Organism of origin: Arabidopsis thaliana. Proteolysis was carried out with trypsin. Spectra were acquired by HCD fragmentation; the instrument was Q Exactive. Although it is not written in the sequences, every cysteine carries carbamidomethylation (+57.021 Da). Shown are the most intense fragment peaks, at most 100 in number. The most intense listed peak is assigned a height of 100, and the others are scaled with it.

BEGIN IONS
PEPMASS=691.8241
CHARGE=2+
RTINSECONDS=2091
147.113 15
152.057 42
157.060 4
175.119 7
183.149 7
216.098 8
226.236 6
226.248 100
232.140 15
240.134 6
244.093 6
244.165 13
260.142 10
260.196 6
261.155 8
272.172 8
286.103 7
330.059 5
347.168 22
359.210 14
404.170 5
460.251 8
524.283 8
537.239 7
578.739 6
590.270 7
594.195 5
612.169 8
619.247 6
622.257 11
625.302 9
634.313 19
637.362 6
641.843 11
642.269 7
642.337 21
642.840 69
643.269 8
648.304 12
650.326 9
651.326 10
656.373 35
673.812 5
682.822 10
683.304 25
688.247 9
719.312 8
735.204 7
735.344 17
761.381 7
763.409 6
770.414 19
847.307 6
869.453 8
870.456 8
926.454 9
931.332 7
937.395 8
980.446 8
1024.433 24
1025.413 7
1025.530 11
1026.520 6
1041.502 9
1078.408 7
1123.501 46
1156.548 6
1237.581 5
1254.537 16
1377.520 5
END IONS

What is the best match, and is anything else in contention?
KMVSSDLPNS(+79.97)PK [0.99]

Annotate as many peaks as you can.
147.11: y1, 244.17: y2, 260.14: b2, 359.21: b3, 524.28: y5-H3PO4, 622.26: y5, 637.36: y6-H3PO4, 642.84: precursor-H3PO4^2, 648.30: b6, 682.82: precursor-H2O^2, 683.30: precursor-NH3^2, 735.34: y6, 761.38: b7, 926.45: y9-H3PO4, 937.40: y8, 1024.43: y9, 1025.53: y10-H3PO4, 1041.50: b10-H3PO4, 1123.50: y10, 1254.54: y11